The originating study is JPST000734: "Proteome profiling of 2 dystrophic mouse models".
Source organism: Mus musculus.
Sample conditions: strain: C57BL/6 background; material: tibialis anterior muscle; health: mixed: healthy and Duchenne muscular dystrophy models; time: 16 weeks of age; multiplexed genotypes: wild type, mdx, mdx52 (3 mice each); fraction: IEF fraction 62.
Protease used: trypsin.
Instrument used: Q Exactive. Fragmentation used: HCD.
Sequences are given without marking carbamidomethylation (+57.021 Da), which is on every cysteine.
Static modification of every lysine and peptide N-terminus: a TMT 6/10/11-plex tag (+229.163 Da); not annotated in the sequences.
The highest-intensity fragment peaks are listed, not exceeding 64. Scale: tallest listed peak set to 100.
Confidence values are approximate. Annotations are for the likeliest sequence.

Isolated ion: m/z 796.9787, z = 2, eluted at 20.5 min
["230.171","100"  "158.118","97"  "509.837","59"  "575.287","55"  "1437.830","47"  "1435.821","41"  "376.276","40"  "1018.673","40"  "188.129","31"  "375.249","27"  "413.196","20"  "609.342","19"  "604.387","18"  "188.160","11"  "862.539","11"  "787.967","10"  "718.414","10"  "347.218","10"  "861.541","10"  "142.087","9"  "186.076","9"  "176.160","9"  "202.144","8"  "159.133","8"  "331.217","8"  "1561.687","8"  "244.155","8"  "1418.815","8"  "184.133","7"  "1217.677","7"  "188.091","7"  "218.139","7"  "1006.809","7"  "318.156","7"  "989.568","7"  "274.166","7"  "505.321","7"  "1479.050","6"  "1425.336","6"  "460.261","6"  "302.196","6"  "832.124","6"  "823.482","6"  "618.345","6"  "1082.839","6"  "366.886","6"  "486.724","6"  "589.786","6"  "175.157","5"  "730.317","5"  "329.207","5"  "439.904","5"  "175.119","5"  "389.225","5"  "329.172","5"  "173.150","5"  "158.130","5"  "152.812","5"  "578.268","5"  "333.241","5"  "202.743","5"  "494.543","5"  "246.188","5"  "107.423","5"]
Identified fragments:
230.171: cleaved tag
331.217: b1
376.276: y1
460.261: b2
505.321: y2
509.837: y5++
575.287: b3
604.387: y3
609.342: b7++
787.967: precursor-H2O++
989.568: b5
1018.673: y5
1217.677: b7
Best match: TEDGKVEK (almost certain, 98%)
Modifications: only the fixed ones | Calculated monoisotopic mass: 1591.9390 Da | Bonds covered: 6 of 7 | Protein's organism: Mus musculus | Precursor neutral mass: 1591.943 Da | Order not shown by the fragments: G4-K5